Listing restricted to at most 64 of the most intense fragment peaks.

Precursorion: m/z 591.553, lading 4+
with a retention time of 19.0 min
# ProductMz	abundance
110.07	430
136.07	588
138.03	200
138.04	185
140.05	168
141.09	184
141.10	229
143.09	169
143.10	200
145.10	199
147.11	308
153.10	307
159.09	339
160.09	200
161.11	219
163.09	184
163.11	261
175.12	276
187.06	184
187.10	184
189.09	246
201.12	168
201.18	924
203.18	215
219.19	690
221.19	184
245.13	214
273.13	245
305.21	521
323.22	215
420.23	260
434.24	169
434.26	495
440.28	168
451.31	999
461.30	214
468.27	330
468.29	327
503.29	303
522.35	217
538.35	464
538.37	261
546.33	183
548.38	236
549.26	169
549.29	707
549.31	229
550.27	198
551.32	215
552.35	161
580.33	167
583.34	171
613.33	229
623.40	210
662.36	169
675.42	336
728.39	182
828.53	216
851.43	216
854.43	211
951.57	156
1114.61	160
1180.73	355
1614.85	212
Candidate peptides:
* [iTRAQ8plex]-EN[Deamidated]LSGEGEQYIYHSK[iTRAQ8plex] (99%)
Modifications: an iTRAQ 8-plex tag on the N-terminus, deamidation on N2 and an iTRAQ 8-plex tag on K15
Chemical formula: C90[13C]14H159N25[15N]2O35
Monoisotopic mass: 2362.1902 Da
Measured neutral mass: 2362.183 Da
Annotation:
451.31: y1
549.29: b2
434.26: b1
538.35: y2
110.07: imm(H)
613.33: y7-NH3²⁺
851.43: y12²⁺
662.36: b3
1114.61: y6
951.57: y5

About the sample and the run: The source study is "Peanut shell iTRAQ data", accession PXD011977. The sample is from Arachis hypogaea. Recorded for this sample: run type: fraction series; material: shell; extract: high-pH reversed-phase peptide fraction; itraq channels: mixed treatment conditions. Peptides were generated by digestion with trypsin. Analysis was carried out on TripleTOF 5600.